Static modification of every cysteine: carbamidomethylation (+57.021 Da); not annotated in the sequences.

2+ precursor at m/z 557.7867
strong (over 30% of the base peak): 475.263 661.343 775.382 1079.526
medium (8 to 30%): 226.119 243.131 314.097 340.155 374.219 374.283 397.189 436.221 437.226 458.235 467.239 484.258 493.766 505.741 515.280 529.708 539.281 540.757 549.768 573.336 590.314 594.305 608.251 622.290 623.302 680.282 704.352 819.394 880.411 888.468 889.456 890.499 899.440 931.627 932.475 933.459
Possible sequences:
1. EPINWTAQR | almost certain, 99%
Modified residues: none; Calculated monoisotopic mass: 1113.5567 Da; Precursor error: +1.9 ppm; Matched intensity: 40%; Bond coverage: 5 of 8; From protein: Cysteine--tRNA ligase (cysS, Q57E65); Location: 352-360; Protein's organism: Brucella abortus; Residues the ladder does not order: E1-P2, A7-R9
Matched peaks: y3 374.219, b4-H2O 436.221, y4-NH3 458.235, y4 475.263, y8-H2O^2 484.258, y5 661.343, y6 775.382, y7 888.468

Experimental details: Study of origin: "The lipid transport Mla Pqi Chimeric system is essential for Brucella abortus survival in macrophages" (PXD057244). Source species: Brucella abortus. Recorded for this sample: material: cell lysate; extract: Strep-tag affinity pull-down of MpcA (MagStrep XT beads). The protease here was trypsin. Acquired on timsTOF Pro.